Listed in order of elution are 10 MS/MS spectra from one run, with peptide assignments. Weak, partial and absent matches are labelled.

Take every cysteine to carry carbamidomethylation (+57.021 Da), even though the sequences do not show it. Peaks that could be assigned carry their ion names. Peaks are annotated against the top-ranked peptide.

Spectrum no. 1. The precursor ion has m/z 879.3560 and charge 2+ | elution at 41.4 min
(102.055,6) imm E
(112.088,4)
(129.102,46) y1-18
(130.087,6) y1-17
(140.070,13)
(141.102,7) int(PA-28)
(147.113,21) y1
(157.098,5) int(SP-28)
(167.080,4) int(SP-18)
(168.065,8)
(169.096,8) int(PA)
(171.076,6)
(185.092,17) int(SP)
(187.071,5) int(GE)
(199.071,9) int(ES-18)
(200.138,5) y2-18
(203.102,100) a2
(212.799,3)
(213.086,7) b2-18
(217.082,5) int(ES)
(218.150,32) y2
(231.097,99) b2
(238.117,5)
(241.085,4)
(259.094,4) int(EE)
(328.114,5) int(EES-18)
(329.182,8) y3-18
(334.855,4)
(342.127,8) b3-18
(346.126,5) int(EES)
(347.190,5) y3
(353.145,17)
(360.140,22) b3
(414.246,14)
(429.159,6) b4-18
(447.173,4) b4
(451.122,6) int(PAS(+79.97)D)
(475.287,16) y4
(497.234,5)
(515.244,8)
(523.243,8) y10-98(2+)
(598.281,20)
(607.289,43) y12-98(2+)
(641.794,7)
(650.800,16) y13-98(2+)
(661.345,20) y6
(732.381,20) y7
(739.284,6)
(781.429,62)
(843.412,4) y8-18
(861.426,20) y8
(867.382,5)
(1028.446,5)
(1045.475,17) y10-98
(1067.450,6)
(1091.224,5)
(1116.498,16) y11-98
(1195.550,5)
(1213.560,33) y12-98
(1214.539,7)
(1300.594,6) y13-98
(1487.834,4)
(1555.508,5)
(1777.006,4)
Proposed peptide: TEESPAS(+79.97)DEAGEKEAK, probability 0.99
Chemical formula: C67H109N18O35P; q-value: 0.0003; From protein: Non-histone chromosomal protein HMG-14 (HMGN1, P05114); Species: Homo sapiens

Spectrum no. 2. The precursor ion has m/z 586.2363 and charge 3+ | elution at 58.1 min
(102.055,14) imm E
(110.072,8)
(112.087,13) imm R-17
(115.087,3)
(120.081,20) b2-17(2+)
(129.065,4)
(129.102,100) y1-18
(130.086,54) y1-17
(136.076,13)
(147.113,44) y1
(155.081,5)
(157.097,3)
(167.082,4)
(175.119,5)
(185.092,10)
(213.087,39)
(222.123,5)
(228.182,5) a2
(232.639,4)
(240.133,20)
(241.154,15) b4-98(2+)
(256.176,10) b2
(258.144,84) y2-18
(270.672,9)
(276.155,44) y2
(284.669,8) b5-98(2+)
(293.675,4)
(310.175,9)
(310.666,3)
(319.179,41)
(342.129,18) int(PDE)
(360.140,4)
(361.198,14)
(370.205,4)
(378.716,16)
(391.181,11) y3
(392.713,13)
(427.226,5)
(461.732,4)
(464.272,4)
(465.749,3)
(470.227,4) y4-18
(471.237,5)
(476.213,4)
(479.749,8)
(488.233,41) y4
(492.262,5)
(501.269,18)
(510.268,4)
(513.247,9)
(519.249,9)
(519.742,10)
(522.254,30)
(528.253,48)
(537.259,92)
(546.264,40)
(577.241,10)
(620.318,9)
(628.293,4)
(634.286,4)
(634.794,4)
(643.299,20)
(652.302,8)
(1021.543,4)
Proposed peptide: RVS(+79.97)RSSFS(+79.97)SDPDEK, probability 0.20; or RVS(+79.97)RSSFSS(+79.97)DPDEK, probability 0.15; or RVSRSSFS(+79.97)S(+79.97)DPDEK, probability 0.15; or RVS(+79.97)RSS(+79.97)FSSDPDEK, probability 0.15; or other, probability 0.35
These differ only in where the modification sits.

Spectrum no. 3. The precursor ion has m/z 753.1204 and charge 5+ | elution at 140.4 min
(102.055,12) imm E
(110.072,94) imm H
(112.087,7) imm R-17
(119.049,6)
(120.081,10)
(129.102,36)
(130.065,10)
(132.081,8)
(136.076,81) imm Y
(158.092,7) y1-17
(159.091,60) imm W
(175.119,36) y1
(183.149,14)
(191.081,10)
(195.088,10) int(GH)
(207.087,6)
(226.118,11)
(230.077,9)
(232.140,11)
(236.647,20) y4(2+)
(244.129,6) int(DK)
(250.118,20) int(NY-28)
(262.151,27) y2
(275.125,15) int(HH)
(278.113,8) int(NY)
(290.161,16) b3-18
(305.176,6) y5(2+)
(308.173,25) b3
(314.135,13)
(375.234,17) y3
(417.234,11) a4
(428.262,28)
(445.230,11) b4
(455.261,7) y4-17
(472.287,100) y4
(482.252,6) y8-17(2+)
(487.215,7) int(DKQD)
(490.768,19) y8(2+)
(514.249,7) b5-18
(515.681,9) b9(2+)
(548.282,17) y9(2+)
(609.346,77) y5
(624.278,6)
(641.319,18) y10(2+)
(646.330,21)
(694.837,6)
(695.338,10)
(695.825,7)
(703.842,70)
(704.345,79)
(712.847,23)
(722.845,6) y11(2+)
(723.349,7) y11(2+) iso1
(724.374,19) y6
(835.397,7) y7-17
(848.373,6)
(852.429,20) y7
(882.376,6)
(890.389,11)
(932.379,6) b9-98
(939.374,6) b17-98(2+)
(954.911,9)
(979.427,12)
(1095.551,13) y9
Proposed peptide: IGHHSTS(+79.97)DDSSAYRS(+79.97)VDEVNYWDKQDHPISR, probability 0.10; or IGHHSTS(+79.97)DDS(+79.97)SAYRSVDEVNYWDKQDHPISR, probability 0.10; or IGHHSTS(+79.97)DDSS(+79.97)AYRSVDEVNYWDKQDHPISR, probability 0.10; or IGHHS(+79.97)TSDDS(+79.97)SAYRSVDEVNYWDKQDHPISR, probability 0.05; or other, probability 0.65
These differ only in where the modification sits.

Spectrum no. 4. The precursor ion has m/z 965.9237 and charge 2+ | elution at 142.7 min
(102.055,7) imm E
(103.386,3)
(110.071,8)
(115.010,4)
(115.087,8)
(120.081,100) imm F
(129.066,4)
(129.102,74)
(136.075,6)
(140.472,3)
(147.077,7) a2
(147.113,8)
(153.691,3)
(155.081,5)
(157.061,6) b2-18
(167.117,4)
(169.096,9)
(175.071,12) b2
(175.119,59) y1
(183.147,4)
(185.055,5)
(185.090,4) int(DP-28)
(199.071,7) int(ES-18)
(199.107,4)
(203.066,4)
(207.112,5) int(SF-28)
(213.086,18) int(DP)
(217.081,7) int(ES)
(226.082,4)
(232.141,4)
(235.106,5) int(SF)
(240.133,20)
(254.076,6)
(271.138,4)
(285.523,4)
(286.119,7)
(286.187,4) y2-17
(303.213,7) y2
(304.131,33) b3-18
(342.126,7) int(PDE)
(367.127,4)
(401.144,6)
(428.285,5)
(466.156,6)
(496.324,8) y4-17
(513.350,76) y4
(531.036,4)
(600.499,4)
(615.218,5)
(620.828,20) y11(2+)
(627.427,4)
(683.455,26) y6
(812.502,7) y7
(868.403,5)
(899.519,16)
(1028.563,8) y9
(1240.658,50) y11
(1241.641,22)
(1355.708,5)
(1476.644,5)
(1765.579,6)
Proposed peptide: SSFSS(+79.97)DPDESEGIPLKR, probability 0.35; or SSFS(+79.97)SDPDESEGIPLKR, probability 0.35; or S(+79.97)SFSSDPDESEGIPLKR, probability 0.15; or SS(+79.97)FSSDPDESEGIPLKR, probability 0.15
These differ only in where the modification sits.
From protein: Isoform Short of Proliferation marker protein Ki-67 (MKI67, P46013-2); Species: Homo sapiens

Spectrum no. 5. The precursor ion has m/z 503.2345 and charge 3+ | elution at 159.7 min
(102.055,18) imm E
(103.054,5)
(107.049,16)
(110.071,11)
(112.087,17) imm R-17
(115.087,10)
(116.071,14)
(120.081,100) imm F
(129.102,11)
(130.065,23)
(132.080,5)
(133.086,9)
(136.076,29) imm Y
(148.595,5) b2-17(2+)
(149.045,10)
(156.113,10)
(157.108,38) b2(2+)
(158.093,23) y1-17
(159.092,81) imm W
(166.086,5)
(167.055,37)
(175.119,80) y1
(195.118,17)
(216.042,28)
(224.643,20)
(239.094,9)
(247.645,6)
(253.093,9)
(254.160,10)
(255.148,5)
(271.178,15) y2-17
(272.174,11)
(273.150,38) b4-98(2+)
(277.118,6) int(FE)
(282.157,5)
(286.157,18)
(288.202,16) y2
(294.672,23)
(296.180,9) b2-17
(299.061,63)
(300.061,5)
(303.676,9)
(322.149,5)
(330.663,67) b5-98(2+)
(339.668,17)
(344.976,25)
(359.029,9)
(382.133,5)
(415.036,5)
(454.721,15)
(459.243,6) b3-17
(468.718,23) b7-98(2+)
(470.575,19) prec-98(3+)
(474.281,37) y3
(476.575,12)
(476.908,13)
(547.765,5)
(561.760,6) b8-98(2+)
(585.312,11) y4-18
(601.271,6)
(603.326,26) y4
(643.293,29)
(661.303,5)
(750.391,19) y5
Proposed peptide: RRYS(+79.97)DFEWLR, probability 0.99
Chemical formula: C65H95N20O20P; From protein: Sorting nexin-3 (SNX3, O60493); Species: Homo sapiens

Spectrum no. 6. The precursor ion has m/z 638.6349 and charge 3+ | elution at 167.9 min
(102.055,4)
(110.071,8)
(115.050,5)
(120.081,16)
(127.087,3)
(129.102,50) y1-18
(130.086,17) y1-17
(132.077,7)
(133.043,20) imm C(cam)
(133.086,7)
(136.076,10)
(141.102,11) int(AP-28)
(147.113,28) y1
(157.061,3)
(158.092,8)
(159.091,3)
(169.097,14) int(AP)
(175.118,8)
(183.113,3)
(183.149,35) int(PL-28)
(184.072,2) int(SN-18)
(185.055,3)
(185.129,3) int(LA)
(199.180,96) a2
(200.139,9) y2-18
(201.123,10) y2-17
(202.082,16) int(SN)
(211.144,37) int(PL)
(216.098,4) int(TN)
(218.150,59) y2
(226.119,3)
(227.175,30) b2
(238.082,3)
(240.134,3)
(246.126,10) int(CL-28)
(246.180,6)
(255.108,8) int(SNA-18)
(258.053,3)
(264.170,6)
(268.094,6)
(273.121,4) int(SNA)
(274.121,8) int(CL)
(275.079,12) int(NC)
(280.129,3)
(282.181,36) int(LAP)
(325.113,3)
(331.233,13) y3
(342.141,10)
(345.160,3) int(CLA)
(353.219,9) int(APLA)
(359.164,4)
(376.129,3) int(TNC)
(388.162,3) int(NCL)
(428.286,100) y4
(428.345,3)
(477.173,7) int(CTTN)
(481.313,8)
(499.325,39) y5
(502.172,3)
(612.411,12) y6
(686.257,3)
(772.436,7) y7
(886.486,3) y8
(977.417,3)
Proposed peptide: IISNAS(+79.97)CTTNCLAPLAK, probability 0.35; or IISNASCT(+79.97)TNCLAPLAK, probability 0.30; or IISNASCTT(+79.97)NCLAPLAK, probability 0.20; or IIS(+79.97)NASCTTNCLAPLAK, probability 0.10
These differ only in where the modification sits.
From protein: Glyceraldehyde-3-phosphate dehydrogenase (GAPDH, P04406); Species: Homo sapiens

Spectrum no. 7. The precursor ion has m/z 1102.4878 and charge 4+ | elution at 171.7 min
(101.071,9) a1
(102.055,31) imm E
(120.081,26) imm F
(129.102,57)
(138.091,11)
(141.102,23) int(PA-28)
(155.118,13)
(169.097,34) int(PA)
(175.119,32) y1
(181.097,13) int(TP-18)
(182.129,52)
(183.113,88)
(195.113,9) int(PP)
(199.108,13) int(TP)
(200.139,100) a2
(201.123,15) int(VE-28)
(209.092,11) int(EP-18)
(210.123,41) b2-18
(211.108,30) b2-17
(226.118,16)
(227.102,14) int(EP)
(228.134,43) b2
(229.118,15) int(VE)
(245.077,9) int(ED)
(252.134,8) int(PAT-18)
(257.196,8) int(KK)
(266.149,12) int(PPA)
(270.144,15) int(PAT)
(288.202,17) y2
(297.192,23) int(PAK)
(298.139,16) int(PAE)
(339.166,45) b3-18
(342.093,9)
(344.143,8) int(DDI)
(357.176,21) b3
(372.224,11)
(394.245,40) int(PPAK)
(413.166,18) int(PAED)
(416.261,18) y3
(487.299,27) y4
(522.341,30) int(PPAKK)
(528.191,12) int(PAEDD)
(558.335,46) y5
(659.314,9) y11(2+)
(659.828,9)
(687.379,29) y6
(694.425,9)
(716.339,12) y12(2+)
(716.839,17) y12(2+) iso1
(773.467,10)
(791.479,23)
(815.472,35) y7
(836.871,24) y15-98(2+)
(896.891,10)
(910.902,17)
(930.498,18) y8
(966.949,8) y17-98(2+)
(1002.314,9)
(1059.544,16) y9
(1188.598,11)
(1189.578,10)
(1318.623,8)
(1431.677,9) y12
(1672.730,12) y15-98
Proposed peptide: QVEPPAKKPATPAEDDEDDDIDLFGS(+79.97)DNEEEDKEAAQLR, probability 0.85; or other, probability 0.15
Chemical formula: C181H281N48O78P; From protein: Elongation factor 1-delta (EEF1D, P29692); Species: Homo sapiens

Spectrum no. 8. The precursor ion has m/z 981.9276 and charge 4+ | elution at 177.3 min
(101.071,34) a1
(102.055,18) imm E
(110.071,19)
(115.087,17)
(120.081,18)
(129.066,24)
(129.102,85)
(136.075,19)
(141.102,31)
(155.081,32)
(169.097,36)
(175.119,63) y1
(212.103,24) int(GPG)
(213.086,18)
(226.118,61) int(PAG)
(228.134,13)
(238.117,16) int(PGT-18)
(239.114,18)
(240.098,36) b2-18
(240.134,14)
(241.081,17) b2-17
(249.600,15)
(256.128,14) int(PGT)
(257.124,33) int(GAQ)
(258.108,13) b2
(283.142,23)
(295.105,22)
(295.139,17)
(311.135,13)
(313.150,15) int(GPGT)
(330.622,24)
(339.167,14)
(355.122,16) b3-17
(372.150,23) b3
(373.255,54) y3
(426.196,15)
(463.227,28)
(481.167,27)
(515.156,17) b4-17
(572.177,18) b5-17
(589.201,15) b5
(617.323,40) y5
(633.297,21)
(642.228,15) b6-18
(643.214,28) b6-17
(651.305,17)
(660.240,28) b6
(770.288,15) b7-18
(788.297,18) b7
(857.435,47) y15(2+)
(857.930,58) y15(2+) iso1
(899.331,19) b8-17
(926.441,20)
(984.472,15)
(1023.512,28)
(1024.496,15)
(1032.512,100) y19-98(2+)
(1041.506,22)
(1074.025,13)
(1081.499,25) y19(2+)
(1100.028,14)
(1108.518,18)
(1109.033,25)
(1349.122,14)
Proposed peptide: QENCGAQQVPAGPGTST(+79.97)PPSS(+79.97)PVRTCGPLTDEDVVR, probability 0.40; or QENCGAQQVPAGPGTS(+79.97)TPPSS(+79.97)PVRTCGPLTDEDVVR, probability 0.20; or QENCGAQQVPAGPGT(+79.97)STPPSS(+79.97)PVRTCGPLTDEDVVR, probability 0.10; or QENCGAQQVPAGPGTST(+79.97)PPS(+79.97)SPVRTCGPLTDEDVVR, probability 0.10; or other, probability 0.20
These differ only in where the modification sits.

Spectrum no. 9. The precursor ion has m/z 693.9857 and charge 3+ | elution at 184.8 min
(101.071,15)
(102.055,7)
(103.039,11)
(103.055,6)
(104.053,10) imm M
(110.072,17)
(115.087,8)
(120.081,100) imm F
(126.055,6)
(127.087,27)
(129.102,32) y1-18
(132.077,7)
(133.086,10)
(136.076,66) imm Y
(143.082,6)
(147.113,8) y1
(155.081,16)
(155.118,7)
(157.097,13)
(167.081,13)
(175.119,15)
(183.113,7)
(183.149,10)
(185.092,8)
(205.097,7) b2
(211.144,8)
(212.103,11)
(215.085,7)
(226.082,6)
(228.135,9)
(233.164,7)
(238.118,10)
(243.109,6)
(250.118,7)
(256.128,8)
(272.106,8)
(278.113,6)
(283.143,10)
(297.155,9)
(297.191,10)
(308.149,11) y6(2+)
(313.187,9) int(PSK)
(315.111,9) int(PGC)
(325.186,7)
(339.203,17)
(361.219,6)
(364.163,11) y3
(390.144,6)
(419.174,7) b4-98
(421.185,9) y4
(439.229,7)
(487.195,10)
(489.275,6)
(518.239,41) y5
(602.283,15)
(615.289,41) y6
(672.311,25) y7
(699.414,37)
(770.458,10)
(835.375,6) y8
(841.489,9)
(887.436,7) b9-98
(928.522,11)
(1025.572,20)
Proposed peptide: FGMT(+79.97)PSKGVLFYGPPGCGK, probability 0.85; or FGMTPS(+79.97)KGVLFYGPPGCGK, probability 0.15
These differ only in where the modification sits.
Chemical formula: C92H139N22O27PS2; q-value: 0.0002; From protein: Transitional endoplasmic reticulum ATPase (VCP, P55072); Species: Homo sapiens

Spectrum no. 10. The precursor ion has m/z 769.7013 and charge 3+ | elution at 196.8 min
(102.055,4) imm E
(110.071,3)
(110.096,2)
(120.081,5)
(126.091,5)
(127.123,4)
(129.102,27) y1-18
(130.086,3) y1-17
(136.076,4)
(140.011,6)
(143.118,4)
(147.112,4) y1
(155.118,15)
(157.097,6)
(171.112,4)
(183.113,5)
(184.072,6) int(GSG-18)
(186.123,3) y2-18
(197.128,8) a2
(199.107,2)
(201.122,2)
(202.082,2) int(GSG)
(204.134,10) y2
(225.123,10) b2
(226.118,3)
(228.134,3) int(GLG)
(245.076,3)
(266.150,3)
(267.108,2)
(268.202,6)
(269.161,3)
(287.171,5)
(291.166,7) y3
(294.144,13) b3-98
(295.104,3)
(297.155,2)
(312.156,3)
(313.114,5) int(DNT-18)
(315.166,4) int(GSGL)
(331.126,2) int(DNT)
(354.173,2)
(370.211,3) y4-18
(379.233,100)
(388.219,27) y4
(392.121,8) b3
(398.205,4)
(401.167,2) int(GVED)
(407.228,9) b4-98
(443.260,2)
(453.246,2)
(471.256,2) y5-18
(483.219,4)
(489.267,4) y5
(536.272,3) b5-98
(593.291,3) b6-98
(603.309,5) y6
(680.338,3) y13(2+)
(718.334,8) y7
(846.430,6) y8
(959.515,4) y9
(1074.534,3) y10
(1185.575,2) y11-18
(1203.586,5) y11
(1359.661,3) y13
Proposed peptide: (-17.03)-QLS(+79.97)LEGSGLGVEDLKDNTPSGK, probability 0.85; or other, probability 0.15
Chemical formula: C94H156N25O40P; From protein: Synergin gamma (SYNRG, Q9UMZ2); Species: Homo sapiens

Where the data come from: The specimen is from Homo sapiens. Sample details: health: multiple myeloma; strain: MM.1S; extract: phosphopeptide enrichment (Fe3+-IMAC). The protease here was trypsin. Run on Q Exactive Plus, fragmented with HCD.